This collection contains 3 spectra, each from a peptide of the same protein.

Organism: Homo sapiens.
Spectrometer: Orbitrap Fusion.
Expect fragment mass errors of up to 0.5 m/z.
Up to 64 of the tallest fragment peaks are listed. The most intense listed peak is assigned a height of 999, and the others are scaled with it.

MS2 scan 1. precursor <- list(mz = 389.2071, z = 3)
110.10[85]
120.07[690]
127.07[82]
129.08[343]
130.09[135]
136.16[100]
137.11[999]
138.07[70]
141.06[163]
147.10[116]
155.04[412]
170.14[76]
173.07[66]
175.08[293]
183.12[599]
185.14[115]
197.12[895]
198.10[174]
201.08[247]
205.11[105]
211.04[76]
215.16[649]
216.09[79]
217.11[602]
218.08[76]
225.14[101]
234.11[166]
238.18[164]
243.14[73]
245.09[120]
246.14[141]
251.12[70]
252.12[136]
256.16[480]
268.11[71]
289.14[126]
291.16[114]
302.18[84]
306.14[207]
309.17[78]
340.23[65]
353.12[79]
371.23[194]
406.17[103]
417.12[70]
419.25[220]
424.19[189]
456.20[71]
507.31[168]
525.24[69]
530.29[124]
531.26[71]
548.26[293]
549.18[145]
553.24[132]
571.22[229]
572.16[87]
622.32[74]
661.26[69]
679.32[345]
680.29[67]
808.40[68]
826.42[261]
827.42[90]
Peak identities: 155.04 y1 +K[+8.0142], 256.16 y2 +T, 129.08 y2 2+, 371.23 y3 +D, 507.31 y4 +K[+8.0142], 622.32 y5 +D, 679.32 y6 +G, 826.42 y7 +F, 243.14 b2 +EL, 456.20 b8 2+, 137.11 y1-H2O, 238.18 y2-H2O, 353.12 y3-H2O, 808.40 y7-H2O, 225.14 b2-H2O, 215.16 a2, 120.07 immonium F, 680.29 y6 13C, 827.42 y7 13C
What it could be:
1. ELPFGDK[+8.0142]DTK[+8.0142] | almost certain, 99%

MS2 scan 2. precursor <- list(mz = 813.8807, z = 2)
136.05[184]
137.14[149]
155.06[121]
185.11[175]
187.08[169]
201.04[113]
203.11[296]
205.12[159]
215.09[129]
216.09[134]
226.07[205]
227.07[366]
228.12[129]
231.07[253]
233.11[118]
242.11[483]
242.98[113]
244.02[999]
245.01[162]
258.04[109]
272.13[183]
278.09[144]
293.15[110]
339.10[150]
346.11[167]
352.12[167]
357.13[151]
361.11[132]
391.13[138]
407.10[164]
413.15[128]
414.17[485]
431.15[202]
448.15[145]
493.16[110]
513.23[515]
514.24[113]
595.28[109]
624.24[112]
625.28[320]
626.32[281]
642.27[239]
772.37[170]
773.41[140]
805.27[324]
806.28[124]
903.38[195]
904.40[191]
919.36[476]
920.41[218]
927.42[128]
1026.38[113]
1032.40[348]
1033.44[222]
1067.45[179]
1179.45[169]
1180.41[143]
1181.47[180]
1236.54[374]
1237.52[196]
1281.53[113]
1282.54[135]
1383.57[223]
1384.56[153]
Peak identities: 155.06 y1 +K[+8.0142], 242.11 y2 +S, 357.13 y3 +D, 414.17 y4 +G, 513.23 y5 +V, 642.27 y6 +E, 919.36 y8 +NY, 1032.40 y9 +I, 1179.45 y10 +F, 1236.54 y11 +G, 1383.57 y12 +F, 244.02 b2 +DQ, 391.13 b3 +F, 448.15 b4 +G, 595.28 b5 +F, 339.10 y3-H2O, 624.24 y6-H2O, 625.28 y6-NH3, 226.07 b2-H2O, 227.07 b2-NH3, 431.15 b4-NH3, 216.09 a2, 136.05 immonium Y, 514.24 y5 13C, 920.41 y8 13C, 1033.44 y9 13C, 1180.41 y10 13C, 1237.52 y11 13C, 1384.56 y12 13C
What it could be:
1. DQFGFINYEVGDSK[+8.0142] | almost certain, 99%

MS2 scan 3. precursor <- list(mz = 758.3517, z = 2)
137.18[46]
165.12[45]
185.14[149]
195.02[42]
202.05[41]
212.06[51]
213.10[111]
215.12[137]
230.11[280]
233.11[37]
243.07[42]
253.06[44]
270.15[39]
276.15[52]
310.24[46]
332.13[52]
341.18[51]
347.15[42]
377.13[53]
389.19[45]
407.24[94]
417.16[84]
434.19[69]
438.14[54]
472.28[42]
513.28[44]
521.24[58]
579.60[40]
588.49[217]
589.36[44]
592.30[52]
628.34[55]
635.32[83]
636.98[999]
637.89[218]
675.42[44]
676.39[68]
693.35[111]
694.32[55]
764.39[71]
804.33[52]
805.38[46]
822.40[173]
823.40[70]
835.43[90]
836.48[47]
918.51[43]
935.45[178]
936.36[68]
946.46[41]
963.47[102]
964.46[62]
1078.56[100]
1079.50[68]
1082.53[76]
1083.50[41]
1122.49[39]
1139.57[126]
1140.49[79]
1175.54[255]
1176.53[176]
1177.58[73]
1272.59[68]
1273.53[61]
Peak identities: 270.15 y2 +DK[+8.0142], 407.24 y3 +H, 521.24 y4 +N, 592.30 y5 +A, 693.35 y6 +T, 347.15 y6 2+, 822.40 y7 +E, 935.45 y8 +I, 1082.53 y9 +F, 1139.57 y10 +G, 230.11 b2 +DN, 377.13 b3 +F, 434.19 b4 +G, 694.32 b6 +FI, 823.40 b7 +E, 137.18 y1-H2O, 253.06 y2-NH3, 389.19 y3-H2O, 675.42 y6-H2O, 804.33 y7-H2O, 918.51 y8-NH3, 1122.49 y10-NH3, 212.06 b2-H2O, 213.10 b2-NH3, 417.16 b4-NH3, 202.05 a2, 936.36 y8 13C, 1083.50 y9 13C, 1140.49 y10 13C
What it could be:
1. DNFGFIETANHDK[+8.0142] | almost certain, 99%

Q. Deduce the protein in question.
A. Cold shock domain-containing protein E1 (CSDE1, O75534).

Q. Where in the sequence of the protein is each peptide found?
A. ELPFGDKDTK (296-305), DNFGFIETANHDK (528-540), DQFGFINYEVGDSK (683-696).

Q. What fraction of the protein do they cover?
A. 37 of 798 residues covered (5%).